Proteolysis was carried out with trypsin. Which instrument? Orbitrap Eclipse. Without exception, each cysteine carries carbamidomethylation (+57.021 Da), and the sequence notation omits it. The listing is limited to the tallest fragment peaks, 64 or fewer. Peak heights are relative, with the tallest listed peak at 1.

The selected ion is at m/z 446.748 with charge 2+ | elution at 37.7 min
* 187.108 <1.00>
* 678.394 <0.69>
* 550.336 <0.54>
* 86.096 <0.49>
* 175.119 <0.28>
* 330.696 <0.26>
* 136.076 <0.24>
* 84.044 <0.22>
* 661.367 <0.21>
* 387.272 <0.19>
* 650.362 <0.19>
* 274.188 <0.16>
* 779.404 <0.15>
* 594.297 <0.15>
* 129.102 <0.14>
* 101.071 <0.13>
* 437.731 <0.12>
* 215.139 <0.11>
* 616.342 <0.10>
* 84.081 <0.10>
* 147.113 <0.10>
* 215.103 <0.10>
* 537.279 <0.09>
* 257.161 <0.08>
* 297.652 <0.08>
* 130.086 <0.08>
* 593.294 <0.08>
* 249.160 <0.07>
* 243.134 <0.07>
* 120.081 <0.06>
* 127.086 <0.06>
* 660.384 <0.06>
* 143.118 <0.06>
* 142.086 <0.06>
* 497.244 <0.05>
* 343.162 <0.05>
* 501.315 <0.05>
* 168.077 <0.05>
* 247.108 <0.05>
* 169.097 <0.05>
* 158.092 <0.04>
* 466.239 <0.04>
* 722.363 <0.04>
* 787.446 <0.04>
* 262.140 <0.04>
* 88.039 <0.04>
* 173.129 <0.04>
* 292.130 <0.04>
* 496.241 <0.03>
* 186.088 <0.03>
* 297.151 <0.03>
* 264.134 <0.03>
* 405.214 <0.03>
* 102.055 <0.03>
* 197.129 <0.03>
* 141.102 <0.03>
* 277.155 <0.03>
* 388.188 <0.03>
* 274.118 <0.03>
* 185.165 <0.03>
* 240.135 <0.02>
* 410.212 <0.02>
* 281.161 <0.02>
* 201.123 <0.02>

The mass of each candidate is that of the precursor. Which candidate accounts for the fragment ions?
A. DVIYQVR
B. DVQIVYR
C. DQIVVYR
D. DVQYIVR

(D)
b and y ions matched: 4 for A, 5 for B, 1 for C and 7 for D.

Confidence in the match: good, 95%
Annotated peaks: y1 175.12, y2 274.19, y3 387.27, y4 550.34, y5 678.39, b2 215.10, b3 343.16, y1-NH3 158.09, y2-NH3 257.16, y5-NH3 661.37, a1 88.04, a2 187.11, internal YI-CO 249.16, internal QY-CO 264.13, internal YI 277.16, internal QY 292.13, internal QYI 405.21, immonium Q-NH3 84.04, immonium L/I 86.10, immonium Q 101.07, immonium Y 136.08
Probably co-isolated: LELAQYR [z=2] - b2 243.13, y3 466.24, y4 537.28, y5 650.36, y6 779.40